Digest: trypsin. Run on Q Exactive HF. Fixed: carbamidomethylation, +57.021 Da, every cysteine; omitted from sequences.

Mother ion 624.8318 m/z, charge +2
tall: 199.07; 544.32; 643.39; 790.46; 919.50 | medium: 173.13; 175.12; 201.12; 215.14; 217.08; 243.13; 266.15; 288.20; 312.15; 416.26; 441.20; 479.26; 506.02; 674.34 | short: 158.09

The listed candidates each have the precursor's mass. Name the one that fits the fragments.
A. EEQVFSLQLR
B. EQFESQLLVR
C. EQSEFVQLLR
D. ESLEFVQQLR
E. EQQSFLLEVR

ESLEFVQQLR, listed as D. Matched b and y ions stand at 3 for A, 1 for B, 2 for C, 8 for D and 1 for E.

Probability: 0.99
Fragment annotation: 158.09 = y1-NH3, 173.13 = int. SL-CO, 175.12 = y1, 199.07 = b2-H2O, 201.12 = int. SL, 215.14 = int. LE-CO, 217.08 = b2, 243.13 = int. LE, 288.20 = y2, 312.15 = b3-H2O, 416.26 = y3, 441.20 = b4-H2O, 544.32 = y4, 643.39 = y5, 790.46 = y6, 919.50 = y7